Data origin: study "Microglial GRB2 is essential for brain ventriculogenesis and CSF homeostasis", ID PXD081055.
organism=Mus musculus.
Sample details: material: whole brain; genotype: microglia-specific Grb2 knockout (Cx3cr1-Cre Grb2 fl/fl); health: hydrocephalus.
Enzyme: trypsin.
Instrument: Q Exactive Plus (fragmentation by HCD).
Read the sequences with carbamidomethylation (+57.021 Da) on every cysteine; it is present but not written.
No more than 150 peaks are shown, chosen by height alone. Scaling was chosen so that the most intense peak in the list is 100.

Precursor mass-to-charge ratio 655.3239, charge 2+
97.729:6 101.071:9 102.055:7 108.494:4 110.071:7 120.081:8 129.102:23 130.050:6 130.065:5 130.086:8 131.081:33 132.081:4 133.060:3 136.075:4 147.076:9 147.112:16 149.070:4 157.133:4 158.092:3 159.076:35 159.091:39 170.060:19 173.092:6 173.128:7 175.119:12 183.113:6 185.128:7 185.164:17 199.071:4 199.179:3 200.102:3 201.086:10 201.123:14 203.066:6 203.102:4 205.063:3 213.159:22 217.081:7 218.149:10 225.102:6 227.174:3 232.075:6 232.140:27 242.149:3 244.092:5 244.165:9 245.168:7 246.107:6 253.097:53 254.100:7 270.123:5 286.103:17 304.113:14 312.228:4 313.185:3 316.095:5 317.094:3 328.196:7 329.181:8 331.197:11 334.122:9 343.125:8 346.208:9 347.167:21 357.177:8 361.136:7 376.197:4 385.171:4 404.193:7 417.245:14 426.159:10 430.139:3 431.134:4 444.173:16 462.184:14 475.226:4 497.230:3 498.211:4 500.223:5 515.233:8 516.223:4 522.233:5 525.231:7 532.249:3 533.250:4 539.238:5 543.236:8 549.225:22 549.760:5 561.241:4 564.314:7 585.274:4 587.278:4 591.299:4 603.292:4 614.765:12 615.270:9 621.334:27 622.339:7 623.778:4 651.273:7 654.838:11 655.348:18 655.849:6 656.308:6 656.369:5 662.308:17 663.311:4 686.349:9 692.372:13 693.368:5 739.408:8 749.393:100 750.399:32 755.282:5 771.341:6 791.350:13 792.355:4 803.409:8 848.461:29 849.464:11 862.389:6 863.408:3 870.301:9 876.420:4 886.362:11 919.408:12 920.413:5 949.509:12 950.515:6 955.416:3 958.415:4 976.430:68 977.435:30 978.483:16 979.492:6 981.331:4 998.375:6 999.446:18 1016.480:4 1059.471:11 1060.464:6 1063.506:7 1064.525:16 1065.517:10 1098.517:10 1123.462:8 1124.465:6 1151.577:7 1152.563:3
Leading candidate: TGSESSVDRLMK (80%); else TGSESVSDRLMK (15%)
These differ by one swap of neighbours.
Assignments (best match): 102.055 = Imm-E, 129.102 = y1-H2O, 130.086 = y1-NH3, 131.081 = a2, 147.112 = y1, 159.076 = b2, 246.107 = b3, 444.173 = b5-H2O, 462.184 = b5, 848.461 = y7, 849.464 = y7 isotope, 919.408 = b9, 920.413 = b9 isotope, 1064.525 = y9, 1151.577 = y10